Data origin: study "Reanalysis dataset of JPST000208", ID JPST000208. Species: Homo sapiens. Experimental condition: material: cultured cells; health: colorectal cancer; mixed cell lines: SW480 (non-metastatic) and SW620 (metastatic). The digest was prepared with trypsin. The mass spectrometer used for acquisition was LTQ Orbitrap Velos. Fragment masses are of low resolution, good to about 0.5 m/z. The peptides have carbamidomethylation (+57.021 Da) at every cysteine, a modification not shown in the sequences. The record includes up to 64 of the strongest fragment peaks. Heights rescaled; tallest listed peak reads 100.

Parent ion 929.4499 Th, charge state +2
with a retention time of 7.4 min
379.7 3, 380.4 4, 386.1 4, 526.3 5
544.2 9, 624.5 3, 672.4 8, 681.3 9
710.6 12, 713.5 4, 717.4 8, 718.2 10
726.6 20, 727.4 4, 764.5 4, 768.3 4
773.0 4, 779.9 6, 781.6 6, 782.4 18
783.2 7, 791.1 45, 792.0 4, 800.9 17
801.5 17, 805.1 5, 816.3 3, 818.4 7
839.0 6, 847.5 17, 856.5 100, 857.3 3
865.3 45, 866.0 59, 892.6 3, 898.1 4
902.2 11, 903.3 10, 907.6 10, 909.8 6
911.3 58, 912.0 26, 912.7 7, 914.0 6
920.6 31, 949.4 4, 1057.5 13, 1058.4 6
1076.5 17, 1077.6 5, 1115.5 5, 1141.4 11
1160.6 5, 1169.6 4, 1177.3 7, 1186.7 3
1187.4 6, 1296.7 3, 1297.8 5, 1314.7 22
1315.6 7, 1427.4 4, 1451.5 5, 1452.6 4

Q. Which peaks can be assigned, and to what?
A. 856.5 [b(13)++ or y(13)-H2O++]; 791.1 [b(12)++]; 865.3 [y(13)++]; 920.6 [parent-H2O++]; 1314.7 [b(10)]; 726.6 [b(11)++]; 782.4 [y(6)]; 1076.5 [b(8)]; 800.9 [y(12)++]; 801.5 [b(6)]; 847.5 [b(13)-H2O++]; 1057.5 [y(8)]; 544.2 [y(4)]; 681.3 [y(5)]; 672.4 [b(5)]; 783.2 [y(6) isotope]; 1058.4 [y(8) isotope]; 1077.6 [b(8) isotope]; 1160.6 [b(9)-NH3]; 1169.6 [y(9)-NH3]; 1296.7 [b(10)-H2O]

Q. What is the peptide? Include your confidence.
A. KEREEEFKTHHEMK (almost certain, 99%)

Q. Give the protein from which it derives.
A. Bcl-2-associated transcription factor 1 (BCLAF1, Q9NYF8), residues 771 to 784.

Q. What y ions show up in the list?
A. y4, y5, y6, y8, y12 and y13.